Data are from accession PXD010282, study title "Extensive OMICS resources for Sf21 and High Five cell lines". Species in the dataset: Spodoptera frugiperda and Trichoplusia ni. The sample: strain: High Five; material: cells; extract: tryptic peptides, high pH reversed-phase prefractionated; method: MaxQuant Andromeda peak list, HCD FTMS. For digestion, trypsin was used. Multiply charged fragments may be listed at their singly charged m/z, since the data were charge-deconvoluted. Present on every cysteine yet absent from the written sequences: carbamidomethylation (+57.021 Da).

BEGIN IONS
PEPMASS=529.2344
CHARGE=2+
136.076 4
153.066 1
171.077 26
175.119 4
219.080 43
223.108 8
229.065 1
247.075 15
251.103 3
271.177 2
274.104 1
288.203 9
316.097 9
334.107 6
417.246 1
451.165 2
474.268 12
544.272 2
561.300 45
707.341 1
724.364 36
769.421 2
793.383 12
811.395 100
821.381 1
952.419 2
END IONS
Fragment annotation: 136.076 Imm-Y, 175.119 y1, 219.080 a2, 223.108 int. SY-CO, 229.065 b2-H2O, 247.075 b2, 251.103 int. SY, 271.177 y2-NH3, 274.104 int. SGE, 288.203 y2, 316.097 b3-H2O, 334.107 b3, 417.246 y3, 474.268 y4, 544.272 y5-NH3, 561.300 y5, 707.341 y6-NH3, 724.364 y6, 793.383 y7-H2O, 811.395 y7
Match: DMSYSGELR - 99%
Modifications: none | Bond coverage: 7 of 8 | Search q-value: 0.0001 | Protein: Inosine-5'-monophosphate dehydrogenase (LOC113508532, A0A7E5X472) | Residues: 479-487 | Neutral mass: 1056.454 Da | Residues the ladder does not order: D1-M2